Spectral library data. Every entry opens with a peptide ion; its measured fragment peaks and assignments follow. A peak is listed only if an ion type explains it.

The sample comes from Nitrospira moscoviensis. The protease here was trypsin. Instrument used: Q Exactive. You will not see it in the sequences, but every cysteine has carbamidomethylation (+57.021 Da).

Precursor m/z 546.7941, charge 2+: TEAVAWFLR
- 84.045 12 [imm(E-H2O)]
- 86.097 33 [imm(L/I)]
- 102.055 10 [imm(E)]
- 120.081 37 [imm(F)]
- 143.117 11 [internal AV-CO]
- 158.092 3 [y1-NH3]
- 159.091 17 [imm(W)]
- 171.112 9 [internal AV]
- 173.091 4 [internal EA-CO]
- 175.118 35 [y1]
- 201.086 4 [internal EA]
- 203.102 85 [a2]
- 230.127 12 [internal AW-CO]
- 231.096 100 [b2]
- 242.149 5 [internal AVA]
- 258.122 13 [internal AW]
- 261.159 3 [internal FL]
- 271.174 7 [y2-NH3]
- 284.124 10 [b3-H2O]
- 288.200 5 [y2]
- 302.133 51 [b3]
- 306.160 3 [internal WF-CO]
- 334.153 3 [internal WF]
- 383.186 7 [b4-H2O]
- 405.193 4 [internal AWF]
- 418.242 10 [y3-NH3]
- 435.269 14 [y3]
- 621.344 32 [y4]
- 692.384 53 [y5]
- 791.452 29 [y6]
- 862.490 59 [y7]
Confidence: secure, 99%